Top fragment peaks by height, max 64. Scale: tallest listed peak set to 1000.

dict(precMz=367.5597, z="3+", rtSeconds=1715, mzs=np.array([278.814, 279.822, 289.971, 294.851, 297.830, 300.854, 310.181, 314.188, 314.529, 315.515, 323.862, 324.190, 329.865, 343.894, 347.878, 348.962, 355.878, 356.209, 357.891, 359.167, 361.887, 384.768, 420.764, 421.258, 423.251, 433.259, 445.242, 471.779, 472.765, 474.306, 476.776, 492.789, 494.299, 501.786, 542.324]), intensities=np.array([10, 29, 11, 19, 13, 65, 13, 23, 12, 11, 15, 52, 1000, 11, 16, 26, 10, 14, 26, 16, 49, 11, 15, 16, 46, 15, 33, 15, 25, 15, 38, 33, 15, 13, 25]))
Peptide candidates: {"VRSQRVRSL": "90%"}
Mass error: -0.1 ppm
Explained intensity: 12%
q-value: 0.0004
Protein's organism: Homo sapiens
Measured neutral mass: 1099.657 Da
Order taken from the database: V1-R2, S3-R5, V6-L9
Identified fragments: 474.31 y4, 423.25 y7^2+, 314.19 b5^2+, 492.79 y8-NH3^2+, 433.26 b7-NH3^2+, 476.78 b8-NH3^2+, 361.89 parent-NH3^3+

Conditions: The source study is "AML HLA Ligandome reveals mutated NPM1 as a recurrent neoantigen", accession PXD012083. Origin (species): Homo sapiens. Conditions of this sample: material: peripheral blood mononuclear cells; clinical group: acute myeloid leukemia; extract: HLA-bound peptides (immunoprecipitation). Take into account that no protease digestion was applied to these peptides. The experiment used CID for fragmentation.